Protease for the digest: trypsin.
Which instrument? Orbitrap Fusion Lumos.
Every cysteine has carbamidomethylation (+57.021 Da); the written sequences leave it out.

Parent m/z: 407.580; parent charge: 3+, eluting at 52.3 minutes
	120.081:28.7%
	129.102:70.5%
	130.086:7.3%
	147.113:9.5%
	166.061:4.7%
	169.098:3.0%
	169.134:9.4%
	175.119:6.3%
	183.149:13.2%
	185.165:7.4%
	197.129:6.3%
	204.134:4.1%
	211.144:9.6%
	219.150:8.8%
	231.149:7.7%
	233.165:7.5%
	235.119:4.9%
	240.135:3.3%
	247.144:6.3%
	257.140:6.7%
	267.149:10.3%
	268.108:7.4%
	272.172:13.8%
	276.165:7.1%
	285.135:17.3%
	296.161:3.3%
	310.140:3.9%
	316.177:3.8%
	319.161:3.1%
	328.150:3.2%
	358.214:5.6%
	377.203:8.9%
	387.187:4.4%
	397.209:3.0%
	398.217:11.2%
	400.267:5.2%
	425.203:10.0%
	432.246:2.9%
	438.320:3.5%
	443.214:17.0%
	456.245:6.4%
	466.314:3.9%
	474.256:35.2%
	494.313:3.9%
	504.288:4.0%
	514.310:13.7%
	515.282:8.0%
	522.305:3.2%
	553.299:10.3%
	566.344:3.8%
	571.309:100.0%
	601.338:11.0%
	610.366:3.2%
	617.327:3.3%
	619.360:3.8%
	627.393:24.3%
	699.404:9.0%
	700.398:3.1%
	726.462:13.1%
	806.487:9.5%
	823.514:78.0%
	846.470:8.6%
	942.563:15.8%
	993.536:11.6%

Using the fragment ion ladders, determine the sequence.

The precursor's neutral mass is 1219.718 Da, given m/z 407.580 and charge 3+.

y series, read from the C-terminus, beginning at water plus a proton (19.018):
y1 175.119: +156.101 = R
y2 272.172: +97.053 = P
y3 400.267: +128.095 = K
y4 514.310: +114.043 = N
y5 627.393: +113.083 = L/I
y6 726.462: +99.069 = V
y7 823.514: +97.052 = P
Remainder from the last y ion to MH+: 397.21 = a stretch that the mass alone does not identify

Result: [397.21]PVLNKPR, incomplete where a mass is shown. Read L as L or I.

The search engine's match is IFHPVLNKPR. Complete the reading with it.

IFH accounts for the 397.21 gap (calc. 397.211).
The whole peptide comes to 1219.719 Da, against 1219.718 measured.

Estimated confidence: 0.99
What each peak is: 120.081 imm F, 175.119 y1, 233.165 a2, 272.172 y2, 398.217 b3, 400.267 y3, 514.310 y4, 610.366 y5-NH3, 627.393 y5, 726.462 y6, 806.487 y7-NH3, 823.514 y7
Probable co-eluting peptide: KVFFKPPTEK (3+), giving 147.113 y1, 377.203 y3, 474.256 y4, 522.305 b4, 571.309 y5, 699.404 y6, 846.470 y7, 993.536 y8